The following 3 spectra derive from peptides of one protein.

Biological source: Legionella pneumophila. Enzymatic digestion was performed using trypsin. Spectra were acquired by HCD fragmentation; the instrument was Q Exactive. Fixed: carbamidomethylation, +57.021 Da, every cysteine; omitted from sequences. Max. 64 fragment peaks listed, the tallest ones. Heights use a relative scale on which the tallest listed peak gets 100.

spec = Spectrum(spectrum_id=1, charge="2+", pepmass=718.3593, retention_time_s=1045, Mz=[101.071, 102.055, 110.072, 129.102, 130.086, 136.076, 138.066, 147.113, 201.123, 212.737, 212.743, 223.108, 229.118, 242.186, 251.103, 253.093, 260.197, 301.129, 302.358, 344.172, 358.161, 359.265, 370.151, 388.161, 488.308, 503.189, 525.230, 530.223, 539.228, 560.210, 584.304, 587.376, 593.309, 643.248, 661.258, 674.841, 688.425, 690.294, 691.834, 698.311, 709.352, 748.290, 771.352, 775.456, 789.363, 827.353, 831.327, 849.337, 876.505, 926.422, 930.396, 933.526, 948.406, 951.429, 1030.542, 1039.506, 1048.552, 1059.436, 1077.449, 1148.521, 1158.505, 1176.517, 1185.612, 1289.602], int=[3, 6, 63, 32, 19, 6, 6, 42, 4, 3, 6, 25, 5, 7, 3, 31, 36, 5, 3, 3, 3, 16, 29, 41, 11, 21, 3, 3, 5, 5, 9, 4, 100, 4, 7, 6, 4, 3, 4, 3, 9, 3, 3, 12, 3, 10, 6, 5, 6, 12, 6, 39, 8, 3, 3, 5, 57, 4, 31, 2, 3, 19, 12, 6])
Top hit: SYHDGTSTVEVLK
Match confidence: 0.99
Annotated peaks:
| m/z | ion |
|---|---|
| 147.113 | y1 |
| 260.197 | y2 |
| 359.265 | y3 |
| 488.308 | y4 |
| 587.376 | y5 |
| 688.425 | y6 |
| 775.456 | y7 |
| 876.505 | y8 |
| 933.526 | y9 |
| 1048.552 | y10 |
| 1185.612 | y11 |
| 593.309 | y11^2 |
| 674.841 | y12^2 |
| 251.103 | b2 |
| 388.161 | b3 |
| 503.189 | b4 |
| 560.210 | b5 |
| 661.258 | b6 |
| 748.290 | b7 |
| 849.337 | b8 |
| 948.406 | b9 |
| 1077.449 | b10 |
| 539.228 | b10^2 |
| 1176.517 | b11 |
| 1289.602 | b12 |
| 129.102 | y1-H2O |
| 130.086 | y1-NH3 |
| 242.186 | y2-H2O |
| 1030.542 | y10-H2O |
| 584.304 | y11-H2O^2 |
| 370.151 | b3-H2O |
| 643.248 | b6-H2O |
| 831.327 | b8-H2O |
| 930.396 | b9-H2O |
| 1059.436 | b10-H2O |
| 530.223 | b10-H2O^2 |
| 1158.505 | b11-H2O |
| 223.108 | a2 |
| 1148.521 | a11 |
| 709.352 | parent-H2O^2 |
| 201.123 | internal TV |
| 229.118 | internal VE |
| 253.093 | internal HD |
| 301.129 | internal YH |
| 102.055 | E immonium |
| 110.072 | H immonium |
| 136.076 | Y immonium |

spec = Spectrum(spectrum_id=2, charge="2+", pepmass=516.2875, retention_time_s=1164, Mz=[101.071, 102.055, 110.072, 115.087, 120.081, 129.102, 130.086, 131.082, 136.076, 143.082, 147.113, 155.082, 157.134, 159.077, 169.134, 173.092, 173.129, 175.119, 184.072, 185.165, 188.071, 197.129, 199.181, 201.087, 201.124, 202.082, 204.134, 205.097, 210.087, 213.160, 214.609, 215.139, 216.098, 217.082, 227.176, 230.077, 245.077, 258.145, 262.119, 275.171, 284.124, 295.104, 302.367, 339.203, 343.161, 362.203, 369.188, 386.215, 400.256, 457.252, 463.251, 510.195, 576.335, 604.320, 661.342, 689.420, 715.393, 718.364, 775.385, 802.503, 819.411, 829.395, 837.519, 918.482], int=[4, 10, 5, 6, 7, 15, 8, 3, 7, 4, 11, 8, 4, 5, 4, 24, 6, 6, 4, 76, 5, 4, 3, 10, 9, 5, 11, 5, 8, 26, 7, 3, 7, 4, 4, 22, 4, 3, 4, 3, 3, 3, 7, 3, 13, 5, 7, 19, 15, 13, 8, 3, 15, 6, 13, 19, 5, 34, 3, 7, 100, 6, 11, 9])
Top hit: NDIILTSQK
Match confidence: 0.90
Annotated peaks:
| m/z | ion |
|---|---|
| 147.113 | y1 |
| 275.171 | y2 |
| 362.203 | y3 |
| 463.251 | y4 |
| 576.335 | y5 |
| 689.420 | y6 |
| 802.503 | y7 |
| 230.077 | b2 |
| 343.161 | b3 |
| 129.102 | y1-H2O |
| 130.086 | y1-NH3 |
| 258.145 | y2-NH3 |
| 202.082 | a2 |
| 101.071 | Q immonium |

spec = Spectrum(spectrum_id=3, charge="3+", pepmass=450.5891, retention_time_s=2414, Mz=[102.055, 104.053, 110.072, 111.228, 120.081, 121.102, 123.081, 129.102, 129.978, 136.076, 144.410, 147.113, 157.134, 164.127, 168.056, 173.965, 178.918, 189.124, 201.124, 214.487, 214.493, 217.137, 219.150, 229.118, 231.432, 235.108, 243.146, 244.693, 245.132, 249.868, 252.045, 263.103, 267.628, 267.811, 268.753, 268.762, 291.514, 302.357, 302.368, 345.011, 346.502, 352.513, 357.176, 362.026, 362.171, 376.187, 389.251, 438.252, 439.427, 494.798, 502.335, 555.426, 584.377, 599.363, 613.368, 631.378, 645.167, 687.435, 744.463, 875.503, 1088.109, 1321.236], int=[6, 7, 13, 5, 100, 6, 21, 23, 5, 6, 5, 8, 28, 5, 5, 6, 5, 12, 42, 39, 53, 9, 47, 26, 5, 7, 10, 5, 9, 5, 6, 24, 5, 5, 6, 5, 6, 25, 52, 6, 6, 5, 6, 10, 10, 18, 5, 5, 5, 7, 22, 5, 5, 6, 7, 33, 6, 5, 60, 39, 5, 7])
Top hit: VFDLMLELNKK
Match confidence: 0.99
Annotated peaks:
| m/z | ion |
|---|---|
| 147.113 | y1 |
| 389.251 | y3 |
| 502.335 | y4 |
| 631.378 | y5 |
| 744.463 | y6 |
| 875.503 | y7 |
| 438.252 | y7^2 |
| 494.798 | y8^2 |
| 362.171 | b3 |
| 129.102 | y1-H2O |
| 613.368 | y5-H2O |
| 219.150 | a2 |
| 357.176 | internal ELN |
| 376.187 | internal FDL |
| 102.055 | E immonium |
| 104.053 | M immonium |
| 120.081 | F immonium |

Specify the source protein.
Lipoprotein-releasing system ATP-binding protein LolD (lolD, Q5ZT78).

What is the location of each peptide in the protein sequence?
NDIILTSQK (2-10), SYHDGTSTVEVLK (14-26), VFDLMLELNKK (184-194).

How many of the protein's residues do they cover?
15% of the protein: 33 of 227 residues.